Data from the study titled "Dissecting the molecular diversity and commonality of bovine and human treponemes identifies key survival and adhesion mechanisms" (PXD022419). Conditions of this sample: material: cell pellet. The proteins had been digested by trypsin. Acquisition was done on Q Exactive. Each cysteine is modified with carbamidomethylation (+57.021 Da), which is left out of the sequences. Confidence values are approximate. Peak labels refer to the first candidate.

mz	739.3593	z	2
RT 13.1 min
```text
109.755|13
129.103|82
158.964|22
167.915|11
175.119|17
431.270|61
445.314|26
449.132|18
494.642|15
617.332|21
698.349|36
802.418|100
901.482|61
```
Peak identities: y1 at 175.119, y3 at 431.270, y5 at 617.332, y7 at 802.418, y8 at 901.482, b4 at 449.132
Best hit: EM[Oxidation]GDKVNAADKQR
Estimated probability: 99%
Modifications: oxidation on M2
Formula: C58H100N20O23S
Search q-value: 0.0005
Source protein: Chaperone protein DnaK (dnaK, A0AA87TFF2)